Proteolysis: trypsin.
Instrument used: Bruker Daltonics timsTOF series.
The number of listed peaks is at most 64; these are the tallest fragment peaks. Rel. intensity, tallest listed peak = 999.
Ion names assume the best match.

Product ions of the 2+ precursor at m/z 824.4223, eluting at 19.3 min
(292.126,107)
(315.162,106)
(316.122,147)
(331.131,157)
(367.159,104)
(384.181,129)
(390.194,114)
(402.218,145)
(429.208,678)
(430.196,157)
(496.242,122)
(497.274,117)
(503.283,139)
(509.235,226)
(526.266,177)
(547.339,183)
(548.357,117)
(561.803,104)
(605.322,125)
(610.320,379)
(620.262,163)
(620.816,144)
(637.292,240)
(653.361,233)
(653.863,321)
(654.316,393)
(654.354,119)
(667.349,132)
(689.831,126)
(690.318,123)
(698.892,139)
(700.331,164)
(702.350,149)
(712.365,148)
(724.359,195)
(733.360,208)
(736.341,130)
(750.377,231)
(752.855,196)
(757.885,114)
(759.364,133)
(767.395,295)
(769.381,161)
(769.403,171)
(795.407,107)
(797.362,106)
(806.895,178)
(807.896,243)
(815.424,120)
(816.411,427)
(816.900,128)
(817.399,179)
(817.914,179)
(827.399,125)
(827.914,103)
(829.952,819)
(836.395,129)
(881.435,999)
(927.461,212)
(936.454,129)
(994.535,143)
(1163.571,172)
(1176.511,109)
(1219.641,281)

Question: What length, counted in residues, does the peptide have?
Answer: Number of residues: 15.

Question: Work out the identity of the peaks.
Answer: y5 (547.339); y8 (881.435); y9 (994.535); y10^2+ (561.803); y11 (1219.641); y11^2+ (610.320); y12^2+ (667.349); y13^2+ (724.359); b3 (315.162); b4 (429.208); b5 (526.266); b6 (654.316); b7 (767.395); y14-NH3^2+ (759.364); b5-NH3 (509.235); b6-NH3 (637.292); b7-NH3 (750.377); precursor-H2O^2+ (815.424); int(SNN) (316.122)

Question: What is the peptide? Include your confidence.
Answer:
- LSNNPQLSC[Carbamidomethyl]SSSLIK (near certain)

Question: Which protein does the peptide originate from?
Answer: Ubinuclein-2 (UBN2, Q6ZU65), residues 958 to 972.